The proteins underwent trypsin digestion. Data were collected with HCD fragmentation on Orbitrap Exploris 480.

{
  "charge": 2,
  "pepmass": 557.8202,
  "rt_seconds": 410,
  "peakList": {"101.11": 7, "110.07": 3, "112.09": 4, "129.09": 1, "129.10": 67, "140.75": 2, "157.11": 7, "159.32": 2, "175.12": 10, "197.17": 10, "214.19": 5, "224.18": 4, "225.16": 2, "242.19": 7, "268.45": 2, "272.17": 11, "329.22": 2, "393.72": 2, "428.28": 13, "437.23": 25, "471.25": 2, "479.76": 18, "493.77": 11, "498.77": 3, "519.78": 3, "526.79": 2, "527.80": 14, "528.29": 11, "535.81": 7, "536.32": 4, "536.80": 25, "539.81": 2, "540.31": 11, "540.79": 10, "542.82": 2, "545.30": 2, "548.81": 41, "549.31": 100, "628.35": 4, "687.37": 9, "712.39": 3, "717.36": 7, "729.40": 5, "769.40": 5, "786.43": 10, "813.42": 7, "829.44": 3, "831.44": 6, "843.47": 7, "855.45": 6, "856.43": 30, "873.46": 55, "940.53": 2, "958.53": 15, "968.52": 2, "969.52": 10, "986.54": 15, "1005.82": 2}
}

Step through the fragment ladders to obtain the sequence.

For precursor m/z 557.8202 and charge 2+: neutral mass 1113.626 Da.

With water plus a proton (19.018) as the starting point, the y ladder from the C-terminus reads:
y1 175.12: +156.10 = R
y2 272.17: +97.05 = P
y3 428.28: +156.11 = R
y5 628.35: +200.07 = possibly A + E, or C + P (order not shown)
y6 729.40: +101.05 = T
y7 786.43: +57.03 = G
y8 873.46: +87.03 = S
y9 986.54: +113.08 = L/I
How far from the last y ion to MH+? 128.09 = K

b-ion series, N-terminus onward, starting at 1.007 (a proton):
b2 242.19: +241.18 = possibly K + L/I (order not shown)
b3 329.22: +87.03 = S
b ion 687.37: +358.15 = a stretch of undetermined residues
b ion 843.47: +156.10 = R
b ion 940.53: +97.06 = P
Whole peptide (MH+, less water) minus the last b ion: 156.09 = R

That gives KLSGT<gap 200.07>RPR; these steps do not settle the rest. Mass does not tell L from I, so L stands for either.

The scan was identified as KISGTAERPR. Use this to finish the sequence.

AE weighs 200.080, for the gap of 200.07.
Whole peptide: calculated 1113.625 Da, measured 1113.626.

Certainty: very high
Peak labels: 175.12 [y1]; 272.17 [y2]; 428.28 [y3]; 628.35 [y5]; 729.40 [y6]; 786.43 [y7]; 393.72 [y7++]; 873.46 [y8]; 437.23 [y8++]; 986.54 [y9]; 493.77 [y9++]; 242.19 [b2]; 329.22 [b3]; 687.37 [b7]; 843.47 [b8]; 940.53 [b9]; 157.11 [y1-H2O]; 769.40 [y7-NH3]; 855.45 [y8-H2O]; 856.43 [y8-NH3]; 968.52 [y9-H2O]; 969.52 [y9-NH3]; 224.18 [b2-H2O]; 225.16 [b2-NH3]; 101.11 [a1]; 214.19 [a2]; 548.81 [precursor-H2O++]; 549.31 [precursor-NH3++]; 112.09 [Imm-R-NH3]